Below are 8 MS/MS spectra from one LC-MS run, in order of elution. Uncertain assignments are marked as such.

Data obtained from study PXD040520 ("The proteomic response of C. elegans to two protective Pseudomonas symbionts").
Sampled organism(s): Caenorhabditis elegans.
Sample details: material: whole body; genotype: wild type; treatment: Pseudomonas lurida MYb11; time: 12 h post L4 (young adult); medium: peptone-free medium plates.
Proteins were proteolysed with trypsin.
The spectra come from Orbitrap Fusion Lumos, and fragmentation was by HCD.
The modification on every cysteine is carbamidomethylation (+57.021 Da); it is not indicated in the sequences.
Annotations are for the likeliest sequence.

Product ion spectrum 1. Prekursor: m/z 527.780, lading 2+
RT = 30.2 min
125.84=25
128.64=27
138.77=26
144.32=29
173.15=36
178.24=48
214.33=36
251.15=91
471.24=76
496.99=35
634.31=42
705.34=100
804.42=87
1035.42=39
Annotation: 634.31 (y6) | 705.34 (y7) | 804.42 (y8) | 471.24 (y9++) | 251.15 (b2)
Best match: IHVAPESSSK
Certainty: strong, 90%
Other contenders: -
PTMs: none

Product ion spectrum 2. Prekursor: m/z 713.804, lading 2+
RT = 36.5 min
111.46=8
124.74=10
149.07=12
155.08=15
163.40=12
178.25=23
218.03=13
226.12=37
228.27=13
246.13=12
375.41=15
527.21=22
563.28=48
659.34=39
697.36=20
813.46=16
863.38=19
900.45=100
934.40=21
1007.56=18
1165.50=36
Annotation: 863.38 (y7) | 934.40 (y8) | 1165.50 (y11)
Best match: FNSGSACESNPTR
Certainty: strong, 90%
Other contenders: -
PTMs: only the fixed ones

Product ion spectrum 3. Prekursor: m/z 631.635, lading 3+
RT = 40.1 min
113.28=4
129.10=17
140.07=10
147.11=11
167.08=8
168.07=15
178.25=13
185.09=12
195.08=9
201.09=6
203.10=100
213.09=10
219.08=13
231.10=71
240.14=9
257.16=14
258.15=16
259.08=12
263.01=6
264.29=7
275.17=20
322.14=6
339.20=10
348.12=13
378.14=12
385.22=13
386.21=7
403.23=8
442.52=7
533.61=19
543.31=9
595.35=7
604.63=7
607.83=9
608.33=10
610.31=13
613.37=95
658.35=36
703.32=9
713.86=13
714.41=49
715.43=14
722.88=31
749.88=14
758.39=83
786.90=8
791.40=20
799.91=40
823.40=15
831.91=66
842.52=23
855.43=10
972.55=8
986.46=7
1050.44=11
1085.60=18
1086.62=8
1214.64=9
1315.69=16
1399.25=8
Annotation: 147.11 (y1) | 275.17 (y2) | 403.23 (y3) | 613.37 (y5) | 714.41 (y6) | 842.52 (y7) | 1085.60 (y9) | 543.31 (y9++) | 1214.64 (y10) | 607.83 (y10++) | 1315.69 (y11) | 658.35 (y11++) | 722.88 (y12++) | 758.39 (y13++) | 831.91 (y14++) | 231.10 (b2) | 378.14 (b3) | 129.10 (y1-H2O) | 257.16 (y2-H2O) | 258.15 (y2-NH3) | 385.22 (y3-H2O) | 386.21 (y3-NH3) | 713.86 (y12-H2O++) | 749.88 (y13-NH3++) | 799.91 (y14-CH4SO++) | 823.40 (y14-NH3++) | 213.09 (b2-H2O) | 203.10 (a2) | 610.31 (p-CH4SO+++) | 219.08 (internal M[+15.9949]A) | 339.20 (internal PLQ) | 348.12 (internal EM[+15.9949]A) | 608.33 (y10++ 13C)
Best match: TEM[+15.9949]AETENEKTPLQQK
Certainty: very strong, 99%
Other contenders: -
PTMs: oxidation on M3

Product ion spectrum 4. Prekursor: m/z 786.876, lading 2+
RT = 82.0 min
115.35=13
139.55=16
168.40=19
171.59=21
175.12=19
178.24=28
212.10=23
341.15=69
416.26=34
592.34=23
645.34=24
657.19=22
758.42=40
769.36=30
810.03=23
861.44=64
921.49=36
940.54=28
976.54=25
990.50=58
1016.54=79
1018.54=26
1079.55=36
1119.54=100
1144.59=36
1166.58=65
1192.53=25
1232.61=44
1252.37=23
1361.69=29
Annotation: 175.12 (y1) | 861.44 (y9) | 990.50 (y10) | 1119.54 (y11) | 1232.61 (y12) | 212.10 (b2) | 341.15 (b3)
Best match: PNEIEEGSGLDVASR
Certainty: strong, 90%
Other contenders: -
PTMs: none

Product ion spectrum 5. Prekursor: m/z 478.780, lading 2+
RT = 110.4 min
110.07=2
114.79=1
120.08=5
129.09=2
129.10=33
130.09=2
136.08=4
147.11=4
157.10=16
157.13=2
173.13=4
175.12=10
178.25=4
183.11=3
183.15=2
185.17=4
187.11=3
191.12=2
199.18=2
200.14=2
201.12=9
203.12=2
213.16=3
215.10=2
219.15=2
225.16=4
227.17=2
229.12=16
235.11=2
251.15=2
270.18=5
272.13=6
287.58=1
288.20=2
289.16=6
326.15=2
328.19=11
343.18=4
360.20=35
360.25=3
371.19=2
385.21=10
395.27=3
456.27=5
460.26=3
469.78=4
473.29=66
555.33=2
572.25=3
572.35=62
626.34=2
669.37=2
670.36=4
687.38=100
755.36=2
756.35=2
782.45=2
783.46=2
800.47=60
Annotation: 175.12 (y1) | 289.16 (y2) | 360.20 (y3) | 473.29 (y4) | 572.35 (y5) | 687.38 (y6) | 800.47 (y7) | 157.10 (b2) | 270.18 (b3) | 385.21 (b4) | 343.18 (y3-NH3) | 555.33 (y5-NH3) | 669.37 (y6-H2O) | 670.36 (y6-NH3) | 129.10 (a2) | 469.78 (p-H2O++) | 185.17 (internal VL-CO) | 187.11 (internal DV-CO) | 201.12 (internal LD-CO) | 213.16 (internal VL) | 215.10 (internal DV) | 229.12 (internal LD) | 328.19 (internal VLD)
Best match: GVLDVIANR
Certainty: very strong, 99%
Other contenders: -
PTMs: none

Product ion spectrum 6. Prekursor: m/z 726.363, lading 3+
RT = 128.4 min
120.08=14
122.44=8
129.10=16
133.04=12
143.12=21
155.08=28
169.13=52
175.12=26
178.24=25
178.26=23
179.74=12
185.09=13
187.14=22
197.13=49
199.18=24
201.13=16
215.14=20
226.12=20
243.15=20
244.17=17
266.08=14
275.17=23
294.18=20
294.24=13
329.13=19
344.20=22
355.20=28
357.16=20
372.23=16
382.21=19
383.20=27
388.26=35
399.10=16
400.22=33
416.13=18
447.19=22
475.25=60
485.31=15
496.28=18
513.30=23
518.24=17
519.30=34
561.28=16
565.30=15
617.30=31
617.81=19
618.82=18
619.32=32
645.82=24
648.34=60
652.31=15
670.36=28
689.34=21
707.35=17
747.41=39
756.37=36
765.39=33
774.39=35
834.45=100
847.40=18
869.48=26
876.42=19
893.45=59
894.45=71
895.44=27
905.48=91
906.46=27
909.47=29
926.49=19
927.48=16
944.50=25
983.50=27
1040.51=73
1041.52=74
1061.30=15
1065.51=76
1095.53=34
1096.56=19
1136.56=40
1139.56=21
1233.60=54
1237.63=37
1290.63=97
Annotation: 275.17 (y2) | 388.26 (y3) | 519.30 (y4) | 648.34 (y5) | 747.41 (y6) | 834.45 (y7) | 905.48 (y8) | 1065.51 (y9) | 1136.56 (y10) | 1233.60 (y11) | 617.30 (y11++) | 1290.63 (y12) | 645.82 (y12++) | 400.22 (b4) | 513.30 (b5) | 774.39 (b7) | 944.50 (b9) | 129.10 (y1-H2O) | 382.21 (b4-H2O) | 383.20 (b4-NH3) | 496.28 (b5-NH3) | 756.37 (b7-H2O) | 869.48 (b8-H2O) | 926.49 (b9-H2O) | 927.48 (b9-NH3) | 485.31 (a5) | 226.12 (internal GPA) | 329.13 (internal PAC) | 447.19 (internal SVEM) | 133.04 (Imm-C(cam))
Best match: QTGIICTIGPACASVEMLQK
Certainty: very strong, 99%
Other contenders: -
PTMs: only the fixed ones

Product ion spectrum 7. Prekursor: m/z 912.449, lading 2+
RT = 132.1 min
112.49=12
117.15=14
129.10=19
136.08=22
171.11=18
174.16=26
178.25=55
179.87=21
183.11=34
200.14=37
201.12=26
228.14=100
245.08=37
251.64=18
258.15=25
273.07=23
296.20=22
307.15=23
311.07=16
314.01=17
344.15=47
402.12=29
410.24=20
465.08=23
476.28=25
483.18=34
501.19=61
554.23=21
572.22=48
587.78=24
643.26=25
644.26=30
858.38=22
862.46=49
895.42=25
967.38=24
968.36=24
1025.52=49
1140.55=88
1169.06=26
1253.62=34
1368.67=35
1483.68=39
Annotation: 476.28 (y4) | 862.46 (y8) | 1025.52 (y9) | 1140.55 (y10) | 1253.62 (y11) | 1368.67 (y12) | 1483.68 (y13) | 228.14 (b2) | 129.10 (y1-H2O) | 258.15 (y2-H2O) | 200.14 (a2) | 344.15 (internal LDD) | 136.08 (Imm-Y)
Best match: INLDDIDYADSLTVEK
Certainty: very strong, 99%
Other contenders: -
PTMs: none

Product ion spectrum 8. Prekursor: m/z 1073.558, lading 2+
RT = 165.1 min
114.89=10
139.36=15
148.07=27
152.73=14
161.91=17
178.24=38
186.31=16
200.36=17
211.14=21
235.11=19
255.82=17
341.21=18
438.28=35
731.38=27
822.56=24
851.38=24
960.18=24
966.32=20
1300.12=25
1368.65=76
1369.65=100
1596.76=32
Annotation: 731.38 (y6) | 1368.65 (y11) | 438.28 (b5) | 1369.65 (y11 13C)
Best match: AGVPLINIPFMFDQNLNSR
Certainty: weak, 60%
Other contenders: -